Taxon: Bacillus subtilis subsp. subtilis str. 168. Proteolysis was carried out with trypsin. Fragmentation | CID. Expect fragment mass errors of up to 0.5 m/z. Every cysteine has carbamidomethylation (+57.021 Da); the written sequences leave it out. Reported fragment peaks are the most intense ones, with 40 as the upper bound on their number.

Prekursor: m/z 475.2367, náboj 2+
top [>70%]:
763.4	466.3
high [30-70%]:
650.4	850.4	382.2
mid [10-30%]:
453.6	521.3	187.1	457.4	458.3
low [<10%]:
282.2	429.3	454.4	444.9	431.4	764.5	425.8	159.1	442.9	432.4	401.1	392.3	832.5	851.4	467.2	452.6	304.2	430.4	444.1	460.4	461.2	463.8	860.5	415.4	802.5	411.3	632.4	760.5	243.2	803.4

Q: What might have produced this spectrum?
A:
- VSLEENMK, probability 99%

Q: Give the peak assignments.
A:
- a(2)+, 159.1
- b(2)+, 187.1
- b(3)-H2O+, 282.2
- y(6)++, 382.2
- y(3)+, 392.3
- b(4)-H2O+, 411.3
- y(7)++, 425.8
- b(4)+, 429.3
- precursor-H2O++, 466.3
- y(4)+, 521.3
- y(5)+, 650.4
- y(6)+, 763.4
- y(6)+ 13C, 764.5
- b(7)+, 803.4
- y(7)-H2O+, 832.5
- y(7)+, 850.4
- y(7)+ 13C, 851.4